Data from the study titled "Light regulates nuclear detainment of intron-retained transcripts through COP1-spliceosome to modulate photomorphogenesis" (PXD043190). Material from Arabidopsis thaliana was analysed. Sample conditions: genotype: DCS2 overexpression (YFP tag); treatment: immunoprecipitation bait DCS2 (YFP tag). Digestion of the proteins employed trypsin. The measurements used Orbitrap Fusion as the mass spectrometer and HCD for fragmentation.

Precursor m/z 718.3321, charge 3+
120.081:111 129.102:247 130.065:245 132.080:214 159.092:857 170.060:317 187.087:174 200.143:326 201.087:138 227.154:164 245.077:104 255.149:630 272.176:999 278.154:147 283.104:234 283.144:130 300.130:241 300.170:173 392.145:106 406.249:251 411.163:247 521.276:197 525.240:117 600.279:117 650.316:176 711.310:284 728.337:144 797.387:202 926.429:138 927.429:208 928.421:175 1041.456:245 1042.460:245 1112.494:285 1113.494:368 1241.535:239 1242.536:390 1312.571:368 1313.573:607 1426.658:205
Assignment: WLEGNQLAEADEFEDKMK, very strong
Elemental formula: C94H141N23O33S
Intensity explained: 59%
Bond coverage: 13 of 17
Precursor neutral mass: 2151.974 Da
Termini: one end was not made by the enzyme
Explained peaks: 278.15 -> y2 +MK | 406.25 -> y3 +K | 521.28 -> y4 +D | 650.32 -> y5 +E | 797.39 -> y6 +F | 926.43 -> y7 +E | 1041.46 -> y8 +D | 1112.49 -> y9 +A | 1241.54 -> y10 +E | 1312.57 -> y11 +A | 300.17 -> b2 +WL | 600.28 -> b5 +EGN | 728.34 -> b6 +Q | 129.10 -> y1-H2O | 711.31 -> b6-NH3 | 272.18 -> a2 | 201.09 -> AE internal | 245.08 -> DE internal | 300.13 -> GNQ internal | 392.15 -> DEF internal | 120.08 -> imm. F | 159.09 -> imm. W | 1042.46 -> y8 isotope | 1113.49 -> y9 isotope